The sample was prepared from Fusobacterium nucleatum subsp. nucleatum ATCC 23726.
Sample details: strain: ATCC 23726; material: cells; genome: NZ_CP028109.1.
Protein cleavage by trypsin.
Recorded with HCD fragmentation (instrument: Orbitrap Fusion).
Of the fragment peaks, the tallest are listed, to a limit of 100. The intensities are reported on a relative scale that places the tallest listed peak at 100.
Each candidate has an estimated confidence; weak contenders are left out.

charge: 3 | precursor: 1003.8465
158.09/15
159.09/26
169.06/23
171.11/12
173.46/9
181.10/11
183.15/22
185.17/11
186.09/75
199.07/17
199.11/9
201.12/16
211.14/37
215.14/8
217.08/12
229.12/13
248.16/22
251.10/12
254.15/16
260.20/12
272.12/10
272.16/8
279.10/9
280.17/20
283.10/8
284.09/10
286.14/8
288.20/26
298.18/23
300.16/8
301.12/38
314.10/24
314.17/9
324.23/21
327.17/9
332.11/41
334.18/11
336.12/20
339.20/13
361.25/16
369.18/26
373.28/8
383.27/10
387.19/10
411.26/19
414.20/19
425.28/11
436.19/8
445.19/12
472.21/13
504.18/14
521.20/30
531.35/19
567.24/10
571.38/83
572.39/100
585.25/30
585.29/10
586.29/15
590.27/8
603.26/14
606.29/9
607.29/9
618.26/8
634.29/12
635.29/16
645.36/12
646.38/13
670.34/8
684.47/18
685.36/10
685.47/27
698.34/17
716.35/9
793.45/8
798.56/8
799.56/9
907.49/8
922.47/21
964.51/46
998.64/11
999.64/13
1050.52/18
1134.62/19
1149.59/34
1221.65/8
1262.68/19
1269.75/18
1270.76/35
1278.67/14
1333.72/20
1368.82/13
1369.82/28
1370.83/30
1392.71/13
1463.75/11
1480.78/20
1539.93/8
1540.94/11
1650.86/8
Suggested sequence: DTDLGTIPTVIYAWANGSGIGNFDSALLK
Certainty: 99%
Mods: none
Formula: C136H209N33O44
Share of listed intensity explained: 28%
Backbone bonds with an ion: 17 of 28
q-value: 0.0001
Protein match: Autotransporter beta-domain protein (HMPREF0397_1283, D5RDJ8)
Annotation: 159.09 is immonium W | 199.07 is b2-H2O | 217.08 is b2 | 254.15 is int(LGT-H2O) | 260.20 is y2 | 272.16 is int(LGT) | 280.17 is int(PTV-H2O) | 286.14 is int(DLG) | 298.18 is int(PTV) | 314.10 is b3-H2O | 332.11 is b3 | 373.28 is y3 | 387.19 is int(TDLG) | 411.26 is int(IPTV) | 445.19 is b4 | 531.35 is y5 | 585.25 is b6-H2O | 603.26 is b6 | 645.36 is int(PTVIYA) | 646.38 is y6 | 698.34 is b7-H2O | 716.35 is b7 | 793.45 is y7 | 907.49 is y8 | 964.51 is y9 | 1134.62 is y11 | 1221.65 is y12 | 1278.67 is y13 | 1392.71 is y14 | 1463.75 is y15